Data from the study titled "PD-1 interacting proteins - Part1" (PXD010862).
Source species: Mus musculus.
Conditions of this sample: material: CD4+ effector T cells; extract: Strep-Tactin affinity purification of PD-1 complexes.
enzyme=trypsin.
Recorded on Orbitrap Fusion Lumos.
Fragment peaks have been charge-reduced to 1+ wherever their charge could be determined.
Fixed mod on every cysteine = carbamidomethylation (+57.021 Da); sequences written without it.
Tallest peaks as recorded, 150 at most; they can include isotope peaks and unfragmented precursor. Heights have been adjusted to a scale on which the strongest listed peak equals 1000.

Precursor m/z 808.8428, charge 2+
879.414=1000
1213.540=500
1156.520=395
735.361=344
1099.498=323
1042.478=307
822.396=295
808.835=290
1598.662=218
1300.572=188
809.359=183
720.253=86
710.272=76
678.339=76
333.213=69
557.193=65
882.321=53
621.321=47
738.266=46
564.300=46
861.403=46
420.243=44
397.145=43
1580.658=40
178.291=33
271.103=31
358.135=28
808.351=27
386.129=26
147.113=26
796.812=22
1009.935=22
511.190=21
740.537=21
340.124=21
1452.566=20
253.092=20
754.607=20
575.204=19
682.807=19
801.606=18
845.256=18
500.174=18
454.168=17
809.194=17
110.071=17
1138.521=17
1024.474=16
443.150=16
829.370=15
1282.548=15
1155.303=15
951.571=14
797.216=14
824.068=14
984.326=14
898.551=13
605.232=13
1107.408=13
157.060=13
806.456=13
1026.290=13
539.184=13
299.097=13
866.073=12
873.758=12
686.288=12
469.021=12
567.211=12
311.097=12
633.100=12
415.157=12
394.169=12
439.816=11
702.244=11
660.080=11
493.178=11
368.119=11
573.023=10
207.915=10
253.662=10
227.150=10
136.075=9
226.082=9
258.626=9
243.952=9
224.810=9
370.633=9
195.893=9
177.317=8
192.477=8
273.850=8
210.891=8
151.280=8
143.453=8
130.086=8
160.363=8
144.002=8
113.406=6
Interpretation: GGS[+27.9949]SSGGGYGSGGGGSSSVK
Assignment confidence: 0.45
Could also be: GGSS[+27.9949]SGGGYGSGGGGSSSVK [0.45]; anything else [0.10]
Protein match: Keratin, type II cytoskeletal 2 epidermal (KRT2, P35908) | Taxon: Homo sapiens | Precursor neutral mass: 1615.671 Da
Peaks accounted for (best match):
879.414  y11
1213.540  y15
1156.520  y14
735.361  y9
1099.498  y13
1042.478  y12
822.396  y10
808.835  precursor++
1300.572  y16
720.253  b9-H2O
710.272  a9
678.339  y8
333.213  y3
557.193  b8-H2O
882.321  b11
621.321  y7
738.266  b9
564.300  y6
861.403  y11-H2O
420.243  y4
386.129  b5-H2O
147.113  y1
1452.566  b19-H2O
575.204  b8
500.174  b7-H2O
1024.474  y12-H2O
443.150  b6-H2O
299.097  b4-H2O
136.075  imm(Y)
130.086  y1-NH3